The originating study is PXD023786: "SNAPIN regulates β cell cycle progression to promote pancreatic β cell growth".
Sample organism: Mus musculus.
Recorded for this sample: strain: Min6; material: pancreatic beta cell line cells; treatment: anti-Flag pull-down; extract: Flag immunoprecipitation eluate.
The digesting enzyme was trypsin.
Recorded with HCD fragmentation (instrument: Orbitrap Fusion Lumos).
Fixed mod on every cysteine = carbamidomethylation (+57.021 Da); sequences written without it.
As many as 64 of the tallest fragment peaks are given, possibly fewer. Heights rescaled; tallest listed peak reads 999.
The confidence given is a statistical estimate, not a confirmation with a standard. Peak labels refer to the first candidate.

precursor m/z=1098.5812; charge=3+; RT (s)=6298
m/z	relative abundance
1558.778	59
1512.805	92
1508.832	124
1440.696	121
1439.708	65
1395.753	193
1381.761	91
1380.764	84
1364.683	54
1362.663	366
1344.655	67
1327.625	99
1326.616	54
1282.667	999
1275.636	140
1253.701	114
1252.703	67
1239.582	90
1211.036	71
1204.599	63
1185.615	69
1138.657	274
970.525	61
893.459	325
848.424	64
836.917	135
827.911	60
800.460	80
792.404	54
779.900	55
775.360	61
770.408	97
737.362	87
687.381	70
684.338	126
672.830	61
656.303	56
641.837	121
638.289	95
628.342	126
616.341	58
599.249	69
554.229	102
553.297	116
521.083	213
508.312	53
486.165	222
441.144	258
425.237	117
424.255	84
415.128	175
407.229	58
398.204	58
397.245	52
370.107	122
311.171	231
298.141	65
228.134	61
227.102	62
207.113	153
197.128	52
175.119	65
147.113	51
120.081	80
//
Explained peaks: imm(F) at 120.081, y1 at 147.113, b2-H2O at 197.128, NI internal at 228.134, PVN internal at 311.171, SPVN internal at 398.204, PVNI internal at 424.255, y4 at 508.312, y11^2 at 641.837, b13-H2O^2 at 672.830, y6 at 770.408, b15^2 at 779.900, b16-H2O^2 at 827.911, b16^2 at 836.917, b7 at 848.424, b17^2 at 893.459, y8 at 970.525, y10 at 1185.615, b11 at 1204.599, b12 at 1275.636, y11 at 1282.667, b13-H2O at 1344.655, b13 at 1362.663, y12 at 1395.753, y13 at 1508.832, b15 at 1558.778
ID: LTFSENRPTSAASPVNILLPSQSIFDTFIK
Confidence: 90%
Alternative assignments: none
Mass error: -3.8 ppm
Bond coverage: 14 of 29
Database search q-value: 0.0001
Organism: Mus musculus
Neutral mass: 3292.722 Da